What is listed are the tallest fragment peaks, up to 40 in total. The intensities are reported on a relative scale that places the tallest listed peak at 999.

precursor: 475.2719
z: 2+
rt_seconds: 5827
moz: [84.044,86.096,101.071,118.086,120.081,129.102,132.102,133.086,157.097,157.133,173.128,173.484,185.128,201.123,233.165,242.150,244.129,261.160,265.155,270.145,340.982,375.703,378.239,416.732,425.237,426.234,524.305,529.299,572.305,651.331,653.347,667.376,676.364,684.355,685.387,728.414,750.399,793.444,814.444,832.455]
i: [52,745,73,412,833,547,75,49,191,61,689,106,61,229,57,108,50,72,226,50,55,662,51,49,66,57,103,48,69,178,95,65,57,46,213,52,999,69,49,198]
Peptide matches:
- GVSSLQLFV	0.99
Chemical formula: C44H72N10O13
Calculated mass: 948.5280 Da
Precursor mass error: +1.3 ppm
Cleavages seen: 5 of 8
Protein match: Tetratricopeptide repeat protein 27 (TTC27, Q6P3X3)
Position in protein: 97-105
Organism: Homo sapiens
Peak annotations: 84.04 (imm Q-NH3) | 86.10 (imm L/I) | 101.07 (imm Q) | 118.09 (y1) | 120.08 (imm F) | 129.10 (a2) | 157.10 (b2) | 173.13 (int SL-CO) | 201.12 (int SL) | 233.17 (int LF-CO) | 242.15 (int LQ) | 244.13 (b3) | 261.16 (int LF) | 265.16 (y2) | 378.24 (y3) | 426.23 (b5-H2O) | 572.31 (b6) | 667.38 (b7-H2O) | 685.39 (b7) | 793.44 (y7) | 814.44 (b8-H2O) | 832.46 (b8)

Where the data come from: Sample organism: Homo sapiens. No digest: the peptides were measured without adding a protease. For these measurements the instrument was Orbitrap Fusion and fragmentation was done by HCD.